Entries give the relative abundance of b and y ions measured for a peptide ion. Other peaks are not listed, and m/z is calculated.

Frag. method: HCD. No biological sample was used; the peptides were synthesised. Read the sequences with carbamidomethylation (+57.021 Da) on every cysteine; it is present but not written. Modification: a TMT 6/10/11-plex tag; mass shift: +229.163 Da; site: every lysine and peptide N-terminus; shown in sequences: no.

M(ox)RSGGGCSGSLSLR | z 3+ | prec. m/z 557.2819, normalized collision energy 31
175.1190  1.000 y1,
267.1570  0.116 b2^2,
288.2030  0.070 y2,
310.6730  0.047 b3^2,
375.2350  0.186 y3,
396.2052  0.093 b6^2,
440.2213  0.116 y8^2,
476.2205  0.070 b7^2,
488.3191  0.163 y4,
519.7366  0.047 b8^2,
575.3511  0.163 y5,
591.7633  0.256 b10^2,
620.3387  0.186 b3,
632.3726  0.512 y6,
647.3201  0.372 y13^2,
648.3053  0.302 b11^2,
691.8214  0.628 b12^2,
719.4046  0.604 y7,
734.3817  0.047 b5,
748.3633  0.302 b13^2,
879.4353  0.116 y8,
936.4567  0.047 y9,
1050.4996  0.140 y11,
1137.5317  0.093 y12

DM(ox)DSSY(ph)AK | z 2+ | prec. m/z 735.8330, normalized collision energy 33
345.1971  0.620 b1,
376.2757  0.380 y1,
447.3128  0.200 y2,
492.2325  0.090 b2,
607.2595  0.700 b3,
690.3425  0.210 y3,
777.3745  0.150 y4,
781.3235  0.050 b5,
864.4066  1.000 y5,
979.4335  0.180 y6,
1024.3533  0.040 b6,
1095.3904  0.060 b7,
1126.4689  0.100 y7

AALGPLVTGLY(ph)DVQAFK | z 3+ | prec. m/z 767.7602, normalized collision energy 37
301.2073  0.100 b1,
372.2444  0.230 b2,
376.2757  0.990 y1,
485.3285  0.370 b3,
523.3442  0.950 y2,
542.3500  0.750 b4,
594.3813  0.960 y3,
639.4027  0.050 b5,
722.4398  0.650 y4,
752.4868  1.000 b6,
821.5082  0.200 y5,
851.5552  0.690 b7,
936.5352  0.160 y6,
952.6029  0.310 b8,
1009.6243  0.210 b9,
1179.5648  0.100 y7

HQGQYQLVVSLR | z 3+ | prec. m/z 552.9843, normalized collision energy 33
175.1190  0.160 y1,
184.1182  0.010 b1^2,
248.1475  0.140 b2^2,
276.6582  0.230 b3^2,
287.1896  0.020 y5^2,
288.2030  0.040 y2,
340.6875  0.950 b4^2,
367.2291  0.370 b1,
375.2350  0.290 y3,
422.2192  0.540 b5^2,
474.3035  0.690 y4,
486.2485  0.990 b6^2,
495.2877  0.160 b2,
542.7905  0.240 b7^2,
552.3091  0.380 b3,
553.3218  0.670 y9^2,
573.3719  1.000 y5,
592.3247  0.020 b8^2,
680.3677  0.500 b4,
685.3749  0.010 b10^2,
686.4559  0.880 y6,
814.5145  0.390 y7,
843.4311  0.210 b5,
971.4896  0.090 b6,
977.5778  0.180 y8,
1084.5737  0.020 b7,
1105.6365  0.010 y9

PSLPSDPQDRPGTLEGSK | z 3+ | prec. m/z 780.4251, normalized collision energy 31
376.2757  0.020 y1,
414.2550  0.020 b2,
509.2925  0.010 y8^2,
520.3292  0.020 y3,
527.3391  0.080 b3,
587.3431  0.110 y9^2,
649.3718  0.020 y4,
661.8488  0.020 b10^2,
757.4122  1.000 y12^2,
762.4559  0.010 y5,
826.4508  0.460 b6,
906.9681  0.090 y15^2,
910.4730  0.020 b15^2,
963.5101  0.010 y16^2,
1007.0261  0.010 y17^2,
1017.5778  0.040 y8,
1166.5891  0.030 b9

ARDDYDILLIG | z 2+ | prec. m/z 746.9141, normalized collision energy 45
189.1234  0.040 y2,
301.2073  0.040 b1,
415.2915  0.030 y4,
425.7165  0.040 b5^2,
457.3084  0.030 b2,
483.2299  1.000 b6^2,
539.7720  0.050 b7^2,
572.3354  0.020 b3,
596.3140  0.020 b8^2,
687.3623  0.090 b4,
850.4257  0.020 b5,
965.4526  0.340 b6,
1078.5366  0.040 b7,
1191.6207  0.020 b8

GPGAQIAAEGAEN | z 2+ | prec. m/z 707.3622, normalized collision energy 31
133.0608  0.216 y1,
262.1034  0.294 y2,
287.1917  0.059 b1,
333.1405  0.078 y3,
390.1619  0.157 y4,
441.2659  0.039 b3,
512.3030  0.177 b4,
519.2045  0.118 y5,
590.2416  0.078 y6,
640.3616  0.981 b5,
661.2787  0.020 y7,
753.4457  0.804 b6,
824.4828  1.000 b7,
895.5199  0.608 b8,
1024.5625  0.510 b9,
1081.5840  0.235 b10,
1152.6211  0.275 b11,
1281.6637  0.020 b12

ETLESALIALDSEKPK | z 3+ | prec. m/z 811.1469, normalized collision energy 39
359.2128  0.300 b1,
376.2757  0.140 y1,
415.7968  0.260 y3^2,
460.2605  0.200 b2,
473.3285  0.970 y2,
480.3181  0.060 y4^2,
523.8342  1.000 y5^2,
573.3445  0.210 b3,
581.3476  0.120 y6^2,
637.8896  0.140 y7^2,
673.4082  0.140 y8^2,
702.3871  0.300 b4,
729.9503  0.090 y9^2,
786.4922  0.050 y10^2,
789.4192  0.250 b5,
822.0108  0.040 y11^2,
830.5864  0.110 y3,
860.4563  0.510 b6,
865.5269  0.080 y12^2,
930.0482  0.040 y13^2,
959.6290  0.050 y4,
973.5403  0.530 b7,
980.0562  0.180 b14^2,
986.5901  0.050 y14^2,
1028.5825  0.020 b15^2,
1037.1140  0.050 y15^2,
1046.6610  0.160 y5,
1086.6244  0.200 b8,
1157.6615  0.110 b9,
1161.6880  0.160 y6,
1270.7456  0.020 b10,
1274.7720  0.090 y7,
1345.8091  0.120 y8,
1385.7726  0.080 b11,
1458.8932  0.040 y9,
1601.8472  0.020 b13

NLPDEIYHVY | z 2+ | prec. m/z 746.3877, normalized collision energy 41
182.0812  0.020 y1,
281.1496  0.010 y2,
344.2131  0.270 b1,
418.2085  0.030 y3,
457.2972  0.480 b2,
554.3500  0.010 b3,
669.3769  0.410 b4,
798.4195  1.000 b5,
911.5035  0.460 b6,
1074.5669  0.190 b7